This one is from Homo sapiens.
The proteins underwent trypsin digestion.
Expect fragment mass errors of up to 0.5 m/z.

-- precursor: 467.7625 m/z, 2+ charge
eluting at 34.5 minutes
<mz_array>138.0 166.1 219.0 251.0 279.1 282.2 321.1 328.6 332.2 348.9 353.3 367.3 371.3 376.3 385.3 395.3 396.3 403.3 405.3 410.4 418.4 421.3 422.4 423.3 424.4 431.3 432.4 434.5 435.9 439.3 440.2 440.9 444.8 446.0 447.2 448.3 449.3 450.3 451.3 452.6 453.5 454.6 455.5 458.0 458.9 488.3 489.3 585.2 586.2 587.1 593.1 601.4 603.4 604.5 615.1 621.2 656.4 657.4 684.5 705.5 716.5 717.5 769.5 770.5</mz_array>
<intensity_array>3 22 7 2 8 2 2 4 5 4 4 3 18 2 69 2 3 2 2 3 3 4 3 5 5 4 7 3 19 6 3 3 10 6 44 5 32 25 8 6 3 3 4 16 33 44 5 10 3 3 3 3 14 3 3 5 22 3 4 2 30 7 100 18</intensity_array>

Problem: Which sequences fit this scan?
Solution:
#1 AM[Oxidation]LRPALF [0.99]

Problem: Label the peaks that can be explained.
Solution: 166.1: y1; 219.0: b2; 279.1: y2; 385.3: b7++; 447.2: y4; 448.3: y4 isotope; 458.9: parent-H2O++; 488.3: b4; 489.3: b4 isotope; 585.2: b5; 586.2: b5 isotope; 603.4: y5; 604.5: y5 isotope; 656.4: b6; 657.4: b6 isotope; 716.5: y6; 717.5: y6 isotope; 769.5: b7; 770.5: b7 isotope

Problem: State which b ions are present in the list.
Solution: b2, b4, b5, b6 and b7.